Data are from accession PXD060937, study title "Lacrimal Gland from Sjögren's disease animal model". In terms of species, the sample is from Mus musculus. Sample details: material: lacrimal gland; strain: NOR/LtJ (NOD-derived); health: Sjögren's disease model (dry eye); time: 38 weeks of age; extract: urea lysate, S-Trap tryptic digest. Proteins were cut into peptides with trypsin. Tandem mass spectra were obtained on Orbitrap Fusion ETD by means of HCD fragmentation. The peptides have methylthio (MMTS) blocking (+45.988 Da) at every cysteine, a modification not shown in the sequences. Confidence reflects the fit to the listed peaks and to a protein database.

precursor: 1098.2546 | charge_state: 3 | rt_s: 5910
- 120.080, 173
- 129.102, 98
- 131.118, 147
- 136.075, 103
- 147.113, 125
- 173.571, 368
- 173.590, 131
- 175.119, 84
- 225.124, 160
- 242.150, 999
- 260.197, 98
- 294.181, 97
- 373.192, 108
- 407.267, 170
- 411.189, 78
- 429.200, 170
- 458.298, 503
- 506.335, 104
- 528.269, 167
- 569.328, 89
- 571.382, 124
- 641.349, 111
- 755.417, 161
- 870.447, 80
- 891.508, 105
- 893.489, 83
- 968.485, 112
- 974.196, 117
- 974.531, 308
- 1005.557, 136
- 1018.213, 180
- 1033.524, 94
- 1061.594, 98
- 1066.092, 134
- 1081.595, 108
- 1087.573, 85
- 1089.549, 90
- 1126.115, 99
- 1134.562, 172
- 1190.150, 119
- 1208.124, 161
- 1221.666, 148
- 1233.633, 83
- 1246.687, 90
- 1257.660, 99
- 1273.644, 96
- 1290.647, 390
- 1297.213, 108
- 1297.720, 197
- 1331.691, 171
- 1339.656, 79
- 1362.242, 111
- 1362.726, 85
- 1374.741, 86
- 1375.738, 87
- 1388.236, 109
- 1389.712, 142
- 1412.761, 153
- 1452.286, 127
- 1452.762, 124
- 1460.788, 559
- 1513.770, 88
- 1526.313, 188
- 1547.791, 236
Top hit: IQMPTETLQELLDLHRPIESEAIEVFLK - fairly confident
PTMs: none
Theoretical neutral mass: 3291.7425 Da
Matched intensity: 43%
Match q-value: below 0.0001
Protein match: Guanylate-binding protein 2 (Gbp2, Q9Z0E6)
Protein positions: 341-368
Taxon: Mus musculus
Annotated peaks:
immonium F	120.080
y1-H2O	129.102
y1	147.113
b2-NH3	225.124
b2	242.150
y2	260.197
b3	373.192
y3	407.267
int. PTET	429.200
y4	506.335
y25+++	974.196
y25+++ M+1	974.531
y18++	1061.594
y19++	1126.115
y20++	1190.150
y21++	1246.687
y22++	1297.213
y22++ M+1	1297.720
y12	1374.741
y12 M+1	1375.738
y25-NH3++	1452.286
y25++	1460.788
y26++	1526.313